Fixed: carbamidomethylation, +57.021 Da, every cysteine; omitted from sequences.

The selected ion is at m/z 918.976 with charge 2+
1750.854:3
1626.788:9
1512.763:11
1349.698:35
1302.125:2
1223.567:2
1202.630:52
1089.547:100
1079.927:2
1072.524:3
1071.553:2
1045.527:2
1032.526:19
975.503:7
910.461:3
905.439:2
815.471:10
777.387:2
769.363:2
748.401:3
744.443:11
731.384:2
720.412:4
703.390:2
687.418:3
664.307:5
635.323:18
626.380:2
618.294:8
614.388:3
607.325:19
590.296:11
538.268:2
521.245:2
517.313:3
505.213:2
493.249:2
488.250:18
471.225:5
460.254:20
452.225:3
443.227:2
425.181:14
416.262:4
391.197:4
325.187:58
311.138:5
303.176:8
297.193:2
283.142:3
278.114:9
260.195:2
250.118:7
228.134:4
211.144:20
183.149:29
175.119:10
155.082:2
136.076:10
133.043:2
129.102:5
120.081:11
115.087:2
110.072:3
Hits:
1. PLNYFIGGCAGGLTLGAR | very high, 99%
Calculated mass: 1835.9352 Da
Bond coverage: 14 of 17
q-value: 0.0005
Protein match: NADH dehydrogenase [ubiquinone] 1 alpha subcomplex subunit 11 (Ndufa11, Q9D8B4)
Residues: 87-104
Precursor neutral mass: 1835.937 Da
Termini: one end was not made by the enzyme
Residues whose order the peaks leave open: P1-L2, G12-L13, G16-A17
Assigned peaks:
y12 1089.55
b3 325.19
y13 1202.63
y14 1349.70
a2 183.15
b2 211.14
a4 460.25
y11 1032.53
a5 607.33
b5 635.32
b4 488.25
internal-NYF 425.18
y15 1512.76
imm F 120.08
y8 744.44
imm Y 136.08
y1 175.12
y9 815.47
internal-NY 278.11
y3 303.18
b5-NH3 618.29
internal-NY-CO 250.12
y10 975.50
internal-YF 311.14
b4-NH3 471.23
internal-LNY 391.20
a6 720.41
internal-LN 228.13
y4 416.26
y12-NH3 1072.52
b6 748.40
internal-YF-CO 283.14
y5 517.31
y7 687.42
p-NH3(2+) 910.46
internal-LNYF 538.27
a3 297.19
imm C(cam) 133.04

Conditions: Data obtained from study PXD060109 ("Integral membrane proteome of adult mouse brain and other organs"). The sample was taken from Mus musculus. Sample conditions: genotype: wild type; material: heart; extract: integral membrane fraction (carbonate-extracted); time: adult. Digest: trypsin.